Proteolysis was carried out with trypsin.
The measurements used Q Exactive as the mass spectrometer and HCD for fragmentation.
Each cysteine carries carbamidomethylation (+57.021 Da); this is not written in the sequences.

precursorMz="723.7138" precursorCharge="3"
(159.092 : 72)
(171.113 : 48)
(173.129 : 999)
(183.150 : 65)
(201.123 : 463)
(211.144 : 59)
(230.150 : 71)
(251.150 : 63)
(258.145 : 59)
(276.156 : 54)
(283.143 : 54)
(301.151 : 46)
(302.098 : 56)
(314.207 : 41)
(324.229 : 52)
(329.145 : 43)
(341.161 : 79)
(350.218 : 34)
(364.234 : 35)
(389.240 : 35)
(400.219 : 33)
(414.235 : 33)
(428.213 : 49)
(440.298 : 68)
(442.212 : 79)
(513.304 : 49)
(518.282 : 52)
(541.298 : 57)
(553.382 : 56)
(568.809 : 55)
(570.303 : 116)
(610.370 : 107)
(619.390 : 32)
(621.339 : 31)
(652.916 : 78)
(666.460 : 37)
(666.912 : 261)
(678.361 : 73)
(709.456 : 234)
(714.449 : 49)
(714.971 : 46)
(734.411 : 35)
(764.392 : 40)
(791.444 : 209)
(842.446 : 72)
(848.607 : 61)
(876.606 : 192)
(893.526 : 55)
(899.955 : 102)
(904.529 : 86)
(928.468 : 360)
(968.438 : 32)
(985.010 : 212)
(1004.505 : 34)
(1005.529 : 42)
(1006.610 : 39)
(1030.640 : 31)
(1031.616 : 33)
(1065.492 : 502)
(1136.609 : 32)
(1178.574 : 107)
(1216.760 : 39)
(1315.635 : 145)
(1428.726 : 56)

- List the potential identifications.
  {"SIIGN[Deamidated]GVVIHLPGMFDEIEK": "98%"}

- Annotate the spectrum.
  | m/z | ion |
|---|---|
| 173.129 | a2 |
| 1065.492 | y9 |
| 201.123 | b2 |
| 928.468 | y17 2+ |
| 985.010 | y18 2+ |
| 1315.635 | y11 |
| 1178.574 | y10 |
| 899.955 | y16 2+ |
| 842.446 | y15 2+ |
| 183.150 | internal LP-CO |
| 251.150 | internal IH |
| 258.145 | y2-H2O |
| 211.144 | internal LP |
| 1428.726 | y12 |
| 276.156 | y2 |
| 518.282 | y4 |
| 171.113 | internal IG |
| 329.145 | internal GN[Deamidated]GV |
| 314.207 | b3 |
| 764.392 | y13 2+ |
| 389.240 | y3 |
| 364.234 | internal IHL |
| 350.218 | internal VIH |
| 968.438 | y8 |

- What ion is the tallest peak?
  Ion: a2. m/z: 173.129. Corresponds to the first 2 residues (SI), charge 1+, minus CO.

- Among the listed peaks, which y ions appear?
  y2, y3, y4, y8, y9, y10, y11, y12, y13, y15, y16, y17 and y18.